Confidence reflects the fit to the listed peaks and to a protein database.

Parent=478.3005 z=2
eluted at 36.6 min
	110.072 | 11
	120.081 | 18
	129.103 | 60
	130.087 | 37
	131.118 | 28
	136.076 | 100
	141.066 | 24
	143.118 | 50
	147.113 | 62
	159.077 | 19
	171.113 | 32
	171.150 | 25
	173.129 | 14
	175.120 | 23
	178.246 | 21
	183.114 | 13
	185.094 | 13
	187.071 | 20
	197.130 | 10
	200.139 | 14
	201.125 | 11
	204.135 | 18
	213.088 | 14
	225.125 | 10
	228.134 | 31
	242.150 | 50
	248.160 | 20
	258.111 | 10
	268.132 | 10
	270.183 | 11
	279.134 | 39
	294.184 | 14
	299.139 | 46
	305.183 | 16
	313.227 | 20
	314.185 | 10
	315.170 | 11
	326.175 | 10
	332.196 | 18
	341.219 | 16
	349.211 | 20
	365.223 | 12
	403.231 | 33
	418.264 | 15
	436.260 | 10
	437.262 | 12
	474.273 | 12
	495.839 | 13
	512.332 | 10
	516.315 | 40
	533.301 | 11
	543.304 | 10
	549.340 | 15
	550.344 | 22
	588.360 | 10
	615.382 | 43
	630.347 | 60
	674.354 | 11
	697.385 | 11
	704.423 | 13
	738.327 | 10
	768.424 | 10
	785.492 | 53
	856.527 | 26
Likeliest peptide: VAGLVLAQGK
Assignment confidence: 99%
Lower-ranked matches: none found
Chemical formula: C43H78N12O12
Mass error: +0.2 ppm
Observed mass: 954.586 Da
Fragment assignments:
147.113: y1
129.103: y1-H2O
785.492: y8
143.118: a2
242.150: int(AGL)
615.382: y6
516.315: y5
130.087: y1-NH3
403.231: y4
171.113: b2
228.134: b3
856.527: y9
313.227: a4
204.135: y2
332.196: y3
341.219: b4
200.139: a3
270.183: int(GLV)
315.170: y3-NH3
314.185: y3-H2O

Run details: The sample is from Moorella thermoacetica ATCC 39073. Experimental condition: strain: ATCC 39073. For digestion, trypsin was used. How were the spectra acquired? On Orbitrap Fusion Lumos, using HCD.